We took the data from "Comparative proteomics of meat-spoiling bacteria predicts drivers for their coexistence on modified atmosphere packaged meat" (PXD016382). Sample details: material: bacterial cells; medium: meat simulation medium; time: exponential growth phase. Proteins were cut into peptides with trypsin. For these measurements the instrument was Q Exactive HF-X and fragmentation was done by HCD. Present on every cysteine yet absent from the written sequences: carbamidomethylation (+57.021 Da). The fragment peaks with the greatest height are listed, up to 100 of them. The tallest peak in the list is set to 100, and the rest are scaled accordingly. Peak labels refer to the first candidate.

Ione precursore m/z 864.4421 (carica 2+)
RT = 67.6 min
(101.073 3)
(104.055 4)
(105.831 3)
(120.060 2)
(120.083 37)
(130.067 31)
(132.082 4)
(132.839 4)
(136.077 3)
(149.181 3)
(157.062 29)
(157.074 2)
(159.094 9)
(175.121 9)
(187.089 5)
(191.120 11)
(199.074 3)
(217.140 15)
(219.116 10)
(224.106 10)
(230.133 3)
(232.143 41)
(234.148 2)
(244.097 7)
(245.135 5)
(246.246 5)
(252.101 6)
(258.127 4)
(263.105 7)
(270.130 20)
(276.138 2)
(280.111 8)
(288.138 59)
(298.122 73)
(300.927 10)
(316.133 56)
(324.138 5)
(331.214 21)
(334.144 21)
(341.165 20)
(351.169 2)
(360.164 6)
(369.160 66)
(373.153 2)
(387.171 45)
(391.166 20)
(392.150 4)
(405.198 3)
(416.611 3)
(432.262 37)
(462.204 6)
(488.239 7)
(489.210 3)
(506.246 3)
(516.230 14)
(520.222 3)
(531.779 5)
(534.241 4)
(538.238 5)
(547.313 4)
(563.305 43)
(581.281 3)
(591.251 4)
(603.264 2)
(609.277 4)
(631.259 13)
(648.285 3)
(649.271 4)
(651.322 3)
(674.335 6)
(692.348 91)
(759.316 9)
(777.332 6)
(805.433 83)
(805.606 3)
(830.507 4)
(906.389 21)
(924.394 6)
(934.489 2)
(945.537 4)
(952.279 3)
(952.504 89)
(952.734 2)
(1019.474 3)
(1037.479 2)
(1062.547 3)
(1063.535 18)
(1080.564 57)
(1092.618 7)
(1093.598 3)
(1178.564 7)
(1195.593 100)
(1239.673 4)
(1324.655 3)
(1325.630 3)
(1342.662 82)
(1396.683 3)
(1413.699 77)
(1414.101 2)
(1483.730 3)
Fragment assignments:
- y_2+ +SK, 234.15
- y_5+ +ALE, 547.31
- y_8+ +GIL, 830.51
- y_9+ +D, 945.54
- y_10+ +F, 1092.62
- y_11+ +F, 1239.67
- y_13+ +DE, 1483.73
- b_2+ +MI, 245.14
- b_3+ +D, 360.16
- b_4+ +E, 489.21
- a_2+, 217.14
- imm. M, 104.06
- imm. F, 120.08
Putative peptide: MIDEFFDGILALESK
Estimated confidence: 70%
Lower-ranked matches: MLDEFFDGILALESK [15%]
Probable co-eluting peptide: EWAFDQFIEMTVGR [z=2] - y_1+ 175.12, y_2+ 232.14, b_2+ 316.13, y_3+ 331.21, b_3+ 387.17, y_4+ 432.26, b_4+ 534.24, y_5+ 563.31, b_5+ 649.27, y_6+ 692.35, b_6+ 777.33, y_7+ 805.43, b_7+ 924.39, y_8+ 952.50, b_8+ 1037.48, y_9+ 1080.56, y_10+ 1195.59, y_11+ 1342.66, y_12+ 1413.70